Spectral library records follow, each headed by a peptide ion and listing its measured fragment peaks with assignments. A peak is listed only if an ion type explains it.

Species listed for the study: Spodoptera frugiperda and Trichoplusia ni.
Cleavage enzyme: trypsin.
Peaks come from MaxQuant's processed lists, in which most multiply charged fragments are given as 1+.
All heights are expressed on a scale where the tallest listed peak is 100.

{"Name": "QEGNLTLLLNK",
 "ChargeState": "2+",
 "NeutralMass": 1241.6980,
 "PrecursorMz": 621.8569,
 "mz": [129.103, 130.086, 147.113, 159.076, 172.072, 187.071, 199.181, 200.140, 215.139, 227.175, 228.135, 230.114, 240.098, 241.082, 243.145, 244.129, 258.108, 261.156, 297.120, 328.224, 357.213, 374.240, 386.203, 411.163, 412.147, 441.307, 487.325, 524.247, 525.231, 600.407, 625.296, 626.283, 701.457, 738.375, 814.537, 851.464, 928.590, 964.554, 965.541, 968.575, 985.607, 1078.582, 1114.638],
 "h": [54, 10, 33, 4, 14, 9, 3, 4, 11, 8, 9, 29, 14, 25, 7, 18, 19, 100, 3, 15, 4, 67, 4, 8, 43, 8, 57, 4, 30, 55, 11, 10, 87, 39, 40, 49, 6, 19, 10, 12, 67, 19, 19],
 "assignment": ["y1-H2O", "y1-NH3", "y1", "internal-EG-CO", "internal-GN", "internal-EG", "internal-LL-CO", "internal-NL-CO", "internal-LT", "internal-LL", "internal-NL", "a2", "b2-H2O", "b2-NH3", "y2-H2O", "y2-NH3", "b2", "y2", "b3-H2O", "internal-LTL", "y3-NH3", "y3", "internal-GNLT", "b4-H2O", "b4-NH3", "internal-LTLL", "y4", "b5-H2O", "b5-NH3", "y5", "b6-H2O", "b6-NH3", "y6", "b7-H2O", "y7", "b8-H2O", "y8", "b9-H2O", "b9-NH3", "y9-NH3", "y9", "b10-H2O", "y10"]}
Certainty: secure

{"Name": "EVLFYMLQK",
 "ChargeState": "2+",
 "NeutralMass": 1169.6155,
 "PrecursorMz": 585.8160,
 "mz": [120.081, 130.087, 136.076, 147.113, 201.124, 211.108, 229.119, 258.145, 324.188, 388.256, 519.298, 829.427, 942.510],
 "h": [100, 4, 8, 6, 51, 7, 18, 16, 6, 23, 18, 38, 29],
 "assignment": ["immonium F", "y1-NH3", "immonium Y", "y1", "a2", "b2-H2O", "b2", "y2-NH3", "b3-H2O", "y3", "y4", "y6", "y7"]}
Certainty: secure

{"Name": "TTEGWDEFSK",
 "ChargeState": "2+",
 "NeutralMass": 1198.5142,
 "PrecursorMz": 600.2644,
 "mz": [120.080, 129.102, 130.086, 147.113, 159.076, 159.092, 175.108, 185.092, 187.071, 203.103, 213.086, 231.097, 234.145, 245.076, 314.135, 363.204, 381.213, 392.144, 397.675, 431.157, 488.177, 492.240, 510.258, 625.284, 811.368, 868.384, 979.415, 997.426, 1098.473],
 "h": [2, 8, 31, 10, 6, 9, 45, 34, 2, 37, 2, 6, 16, 7, 8, 3, 24, 3, 2, 2, 3, 6, 14, 28, 17, 83, 36, 100, 8],
 "assignment": ["immonium F", "y1-H2O", "y1-NH3", "y1", "internal-EG-CO", "immonium W", "a2", "b2-H2O", "internal-EG", "b2", "internal-TE-H2O", "internal-TE", "y2", "internal-DE", "b3-H2O", "y3-H2O", "y3", "internal-DEF", "y6-NH3++", "internal-WDE", "internal-EGWD", "y4-H2O", "y4", "y5", "y6", "y7", "y8-H2O", "y8", "y9"]}
Certainty: secure

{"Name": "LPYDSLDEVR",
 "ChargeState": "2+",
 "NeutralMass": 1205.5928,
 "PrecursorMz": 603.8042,
 "mz": [136.076, 175.119, 183.149, 211.145, 233.129, 251.103, 261.123, 274.188, 279.098, 374.208, 376.151, 386.206, 403.231, 463.184, 518.258, 576.269, 631.343, 691.290, 718.374, 833.401, 978.450, 979.441, 996.464, 1075.511, 1093.517, 1206.603],
 "h": [5, 4, 10, 8, 19, 1, 7, 10, 2, 1, 9, 1, 9, 3, 9, 1, 7, 2, 32, 64, 1, 2, 89, 4, 100, 14],
 "assignment": ["immonium Y", "y1", "a2", "b2", "internal-PY-CO", "internal-YD-CO", "internal-PY", "y2", "internal-YD", "b3", "internal-PYD", "y3-NH3", "y3", "internal-PYDS", "y4", "b5", "y5", "internal-PYDSLD", "y6", "y7", "y8-H2O", "y8-NH3", "y8", "y9-H2O", "y9", "p"]}
Certainty: secure